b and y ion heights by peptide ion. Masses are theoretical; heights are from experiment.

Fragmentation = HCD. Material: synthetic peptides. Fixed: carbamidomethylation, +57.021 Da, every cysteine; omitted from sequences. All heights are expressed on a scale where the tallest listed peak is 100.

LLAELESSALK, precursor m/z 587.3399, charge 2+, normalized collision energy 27
147.113 / 3 y1
227.175 / 45 b2
260.197 / 2 y2
298.213 / 9 b3
331.234 / 1 y3
374.216 / 1 y7^2+
418.266 / 2 y4
427.255 / 7 b4
438.737 / 1 y8^2+
474.256 / 3 y9^2+
505.298 / 7 y5
530.798 / 5 y10^2+
540.339 / 2 b5
634.341 / 15 y6
669.382 / 1 b6
747.425 / 22 y7
756.414 / 1 b7
843.446 / 1 b8
876.467 / 22 y8
914.483 / 1 b9
947.504 / 100 y9
1027.567 / 1 b10
1060.589 / 9 y10

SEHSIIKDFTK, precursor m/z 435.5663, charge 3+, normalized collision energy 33
147.113 / 78 y1
217.082 / 24 b2
248.160 / 76 y2
319.679 / 9 y5^2+
354.141 / 63 b3
376.221 / 10 y6^2+
395.229 / 63 y3
398.222 / 6 b7^2+
441.173 / 97 b4
455.735 / 11 b8^2+
476.279 / 15 y8^2+
510.256 / 100 y4
529.269 / 5 b9^2+
544.809 / 32 y9^2+
554.257 / 37 b5
609.330 / 2 y10^2+
638.351 / 62 y5
667.341 / 13 b6
751.435 / 20 y6
795.436 / 1 b7
864.519 / 9 y7
910.463 / 1 b8
951.551 / 15 y8

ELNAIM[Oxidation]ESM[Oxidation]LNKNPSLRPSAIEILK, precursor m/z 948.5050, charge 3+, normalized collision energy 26
147.113 / 50 y1
243.134 / 14 b2
260.197 / 33 y2
357.177 / 27 b3
373.281 / 19 y3
428.214 / 62 b4
541.298 / 18 b5
662.403 / 37 y12^2+
719.425 / 15 y13^2+
840.494 / 26 y15^2+
1014.070 / 32 y18^2+
1078.591 / 37 y19^2+
1152.109 / 100 y20^2+
1171.596 / 18 b21^2+
1236.117 / 37 b22^2+
1244.169 / 23 y22^2+
1292.659 / 33 b23^2+
1349.201 / 25 b24^2+

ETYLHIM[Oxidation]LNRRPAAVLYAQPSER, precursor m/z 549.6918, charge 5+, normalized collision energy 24
175.119 / 3 y1
244.627 / 24 y4^2+
304.162 / 2 y2
344.175 / 1 y6^2+
391.194 / 8 y3
488.246 / 100 y4
507.245 / 1 b4
594.654 / 2 b15^3+
616.305 / 5 y5
632.349 / 21 b16^3+
651.346 / 1 y12^2+
686.703 / 14 b17^3+
701.049 / 2 y18^3+
710.382 / 15 b18^3+
746.736 / 1 y19^3+
891.478 / 4 b15^2+
948.020 / 16 b16^2+
1029.551 / 6 b17^2+
1065.070 / 1 b18^2+

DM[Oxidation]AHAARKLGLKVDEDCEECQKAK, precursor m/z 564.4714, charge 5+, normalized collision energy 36
147.113 / 100 y1
218.150 / 83 y2
237.655 / 2 y4^2+
263.070 / 64 b2
317.671 / 25 y5^2+
334.107 / 10 b3
346.245 / 49 y3
382.192 / 12 y6^2+
385.174 / 5 b7^2+
436.912 / 10 b12^3+
446.713 / 6 y7^2+
449.222 / 7 b8^2+
469.934 / 14 b13^3+
471.166 / 8 b4
474.303 / 31 y4
505.764 / 7 b9^2+
508.277 / 22 b14^3+
526.729 / 27 y8^2+
534.274 / 7 b10^2+
551.291 / 14 b15^3+
584.242 / 19 y9^2+
589.633 / 42 b16^3+
590.816 / 15 b11^2+
634.334 / 78 y5
642.977 / 15 b17^3+
648.763 / 14 y10^2+
654.864 / 19 b12^2+
685.991 / 8 b18^3+
704.398 / 10 b13^2+
706.277 / 36 y11^2+
729.005 / 4 b19^3+
755.811 / 9 y12^2+
761.912 / 9 b14^2+
763.377 / 37 y6
783.395 / 12 y20^3+
826.433 / 6 b15^2+
883.946 / 8 b16^2+
892.419 / 15 y7
897.436 / 6 b8
1052.450 / 6 y8

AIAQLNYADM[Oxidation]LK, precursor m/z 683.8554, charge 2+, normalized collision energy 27
147.113 / 11 y1
185.128 / 65 b2
256.166 / 18 b3
384.224 / 27 b4
407.232 / 10 y3
497.308 / 13 b5
522.259 / 15 y4
556.276 / 9 y9^2+
591.795 / 21 y10^2+
593.296 / 38 y5
756.360 / 38 y6
870.403 / 100 y7
983.487 / 97 y8
1111.545 / 35 y9
1182.582 / 67 y10

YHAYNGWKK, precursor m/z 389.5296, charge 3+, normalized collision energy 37
147.113 / 29 y1
231.147 / 3 y3^2+
259.658 / 4 y4^2+
275.208 / 32 y2
301.130 / 100 b2
372.167 / 73 b3
461.287 / 10 y3
518.309 / 30 y4
535.230 / 4 b4
632.352 / 8 y5
795.415 / 3 y6
866.452 / 2 y7

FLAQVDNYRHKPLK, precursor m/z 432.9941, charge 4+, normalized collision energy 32
147.113 / 38 y1
179.128 / 3 y3^2+
260.197 / 12 y2
261.160 / 28 b2
332.197 / 4 b3
352.542 / 3 y8^3+
357.250 / 54 y3
460.255 / 6 b4
466.593 / 4 y11^3+
485.345 / 6 y4
528.309 / 28 y8^2+
585.823 / 43 y9^2+
635.357 / 100 y10^2+
699.386 / 34 y11^2+
734.905 / 20 y12^2+

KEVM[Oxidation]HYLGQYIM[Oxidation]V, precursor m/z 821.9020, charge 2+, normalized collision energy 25
265.122 / 83 y2
378.206 / 29 y3
504.249 / 5 b4
541.269 / 13 y4
551.771 / 15 b9^2+
633.303 / 69 b10^2+
641.308 / 8 b5
689.845 / 54 b11^2+
726.349 / 11 y6
763.363 / 100 b12^2+
804.371 / 22 b6
839.433 / 8 y7
917.455 / 22 b7
1002.496 / 5 y8
1102.535 / 17 b9
1265.598 / 18 b10
1378.682 / 23 b11

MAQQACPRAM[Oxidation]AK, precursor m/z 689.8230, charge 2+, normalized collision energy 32
203.085 / 33 b2
218.150 / 32 y2
331.143 / 62 b3
524.755 / 23 y9^2+
588.784 / 35 y10^2+
624.303 / 52 y11^2+
849.407 / 80 y7
920.444 / 100 y8
1048.503 / 90 y9
1176.561 / 29 y10

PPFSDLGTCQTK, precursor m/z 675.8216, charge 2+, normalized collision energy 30
147.113 / 24 y1
195.113 / 4 b2
248.160 / 26 y2
342.181 / 7 b3
376.219 / 3 y3
429.213 / 7 b4
536.250 / 9 y4
544.240 / 23 b5
578.769 / 3 y10^2+
627.295 / 100 y11^2+
637.297 / 8 y5
657.324 / 15 b6
694.319 / 32 y6
714.346 / 6 b7
807.403 / 29 y7
815.393 / 12 b8
922.430 / 13 y8
975.424 / 9 b9
1009.462 / 47 y9
1103.483 / 12 b10
1156.530 / 30 y10
1204.530 / 7 b11
1253.583 / 44 y11